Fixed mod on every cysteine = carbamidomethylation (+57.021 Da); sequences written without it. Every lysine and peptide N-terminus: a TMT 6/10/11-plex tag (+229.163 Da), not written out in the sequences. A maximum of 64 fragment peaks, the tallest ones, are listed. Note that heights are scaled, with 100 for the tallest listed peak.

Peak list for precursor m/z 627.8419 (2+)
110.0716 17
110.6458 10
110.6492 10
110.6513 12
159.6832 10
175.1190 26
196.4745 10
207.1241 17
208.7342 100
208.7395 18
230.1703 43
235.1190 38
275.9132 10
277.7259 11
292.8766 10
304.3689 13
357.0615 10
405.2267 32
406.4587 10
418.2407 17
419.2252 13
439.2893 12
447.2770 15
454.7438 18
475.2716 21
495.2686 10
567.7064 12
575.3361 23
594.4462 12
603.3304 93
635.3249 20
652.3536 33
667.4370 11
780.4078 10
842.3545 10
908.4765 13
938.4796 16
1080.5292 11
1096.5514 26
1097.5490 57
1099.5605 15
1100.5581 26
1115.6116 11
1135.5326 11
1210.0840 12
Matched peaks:
603.3304 → b4
230.1703 → cleaved tag
652.3536 → y6
175.1190 → y1
575.3361 → a4
475.2716 → b3
635.3249 → y6-NH3
454.7438 → b7++
110.0716 → immonium H
418.2407 → y4
938.4796 → y9
447.2770 → a3
419.2252 → b6++
908.4765 → b7
780.4078 → y7
First choice: SGTQPHAATR
ID confidence: secure
Other possibilities: none in contention
Modified residues: only the fixed ones | Formula: C49[13C]4H88N17[15N]O17 | Theoretical neutral mass: 1253.6679 Da | Intensity explained: 40% | Bond coverage: 6 of 9 | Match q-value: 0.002 | Protein match: Ras-responsive element-binding protein 1 (RREB1, Q92766) | Location: 567-576 | Precursor neutral mass: 1253.669 Da | Order not shown by the fragments: G2-T3, P5-H6, A8-T9

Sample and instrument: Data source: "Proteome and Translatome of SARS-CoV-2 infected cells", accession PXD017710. Organism(s): Homo sapiens. Recorded for this sample: run type: fraction series; material: cells; fraction: 7. Proteolysis: trypsin. Run on Q Exactive HF, fragmented with HCD.